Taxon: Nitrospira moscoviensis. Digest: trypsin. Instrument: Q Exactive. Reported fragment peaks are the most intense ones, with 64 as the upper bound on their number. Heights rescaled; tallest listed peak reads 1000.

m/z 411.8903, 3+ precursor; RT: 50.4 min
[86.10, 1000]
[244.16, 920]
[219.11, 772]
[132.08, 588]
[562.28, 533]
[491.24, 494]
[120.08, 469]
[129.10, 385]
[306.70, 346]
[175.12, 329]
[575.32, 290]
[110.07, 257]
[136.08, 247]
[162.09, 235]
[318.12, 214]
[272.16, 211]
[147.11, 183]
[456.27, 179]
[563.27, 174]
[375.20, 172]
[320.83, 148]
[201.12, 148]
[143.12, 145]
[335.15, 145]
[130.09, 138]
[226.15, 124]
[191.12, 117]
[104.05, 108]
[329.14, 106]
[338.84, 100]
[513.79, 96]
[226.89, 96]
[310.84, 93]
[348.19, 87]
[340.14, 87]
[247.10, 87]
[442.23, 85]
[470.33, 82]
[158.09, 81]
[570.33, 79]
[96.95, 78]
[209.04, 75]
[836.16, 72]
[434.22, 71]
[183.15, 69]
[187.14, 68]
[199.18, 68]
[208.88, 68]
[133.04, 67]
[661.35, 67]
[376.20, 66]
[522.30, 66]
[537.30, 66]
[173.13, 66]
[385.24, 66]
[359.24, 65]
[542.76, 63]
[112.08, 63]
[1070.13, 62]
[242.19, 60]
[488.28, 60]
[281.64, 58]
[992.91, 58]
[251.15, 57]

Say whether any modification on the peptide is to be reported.
The answer is yes: carbamidomethylation on C11.

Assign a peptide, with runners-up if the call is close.
TGIISTVAGVC[Carbamidomethyl]R 0.99

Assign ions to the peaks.
y1+: 175.12
y2+: 335.15
y3+: 434.22
y4+: 491.24
y5+: 562.28
y5++: 281.64
y6+: 661.35
b3+: 272.16
b4+: 385.24
y1-NH3+: 158.09
y2-NH3+: 318.12
a3+: 244.16
imm. L/I: 86.10
imm. C(cam): 133.04

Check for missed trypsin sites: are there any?
It has none.

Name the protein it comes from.
Teneurin NHL domain-containing protein (NITMOv2_3618, A0A0K2GGC8), residues 281 to 292.

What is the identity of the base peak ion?
m/z 86.10 is imm. L/I: the immonium ion of leucine or isoleucine.